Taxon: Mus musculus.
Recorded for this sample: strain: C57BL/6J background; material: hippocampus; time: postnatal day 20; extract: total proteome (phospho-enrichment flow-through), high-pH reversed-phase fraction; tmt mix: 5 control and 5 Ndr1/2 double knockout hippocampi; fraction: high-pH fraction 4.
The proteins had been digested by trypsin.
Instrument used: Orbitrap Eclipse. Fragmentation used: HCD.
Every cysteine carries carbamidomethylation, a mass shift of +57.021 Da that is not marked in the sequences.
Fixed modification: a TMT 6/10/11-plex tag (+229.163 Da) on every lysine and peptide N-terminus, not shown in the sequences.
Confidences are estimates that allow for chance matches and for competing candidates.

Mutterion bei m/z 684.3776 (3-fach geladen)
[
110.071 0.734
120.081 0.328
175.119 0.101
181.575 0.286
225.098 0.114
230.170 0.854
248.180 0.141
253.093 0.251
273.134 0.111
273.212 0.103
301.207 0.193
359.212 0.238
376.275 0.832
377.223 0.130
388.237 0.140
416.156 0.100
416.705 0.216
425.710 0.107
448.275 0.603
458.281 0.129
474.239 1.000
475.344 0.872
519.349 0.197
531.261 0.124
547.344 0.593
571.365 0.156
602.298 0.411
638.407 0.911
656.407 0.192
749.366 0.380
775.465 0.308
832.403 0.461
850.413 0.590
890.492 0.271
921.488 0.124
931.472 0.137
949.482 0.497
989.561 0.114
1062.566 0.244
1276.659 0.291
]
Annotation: y1 +K = 376.28 | y2 +V = 475.34 | y3 +Y = 638.41 | y4 +H = 775.47 | y4²⁺ = 388.24 | y5 +D = 890.49 | y6 +V = 989.56 | b1 +E = 359.21 | b2 +N[+0.9840] = 474.24 | b3 +G = 531.26 | b4 +A = 602.30 | b5 +F = 749.37 | b6 +T = 850.41 | b7 +V = 949.48 | b8 +L = 1062.57 | b10 +VD = 1276.66 | b6-H2O = 832.40 | b7-H2O = 931.47 | a7 = 921.49 | internal DH-CO = 225.10 | internal DH = 253.09 | internal DHY = 416.16 | immonium H = 110.07 | immonium F = 120.08 | intact tag = 230.17
Assignment: EN[+0.9840]GAFTVLVDHYVK
Match confidence: very strong
Competing matches: -
Modifications: deamidation on N2; Precursor error: -1.5 ppm; Bonds covered: 13 of 13; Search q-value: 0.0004; From protein: Isoleucine--tRNA ligase, cytoplasmic (Iars1, Q8BU30); Residues: 301-314; Measured neutral mass: 2050.111 Da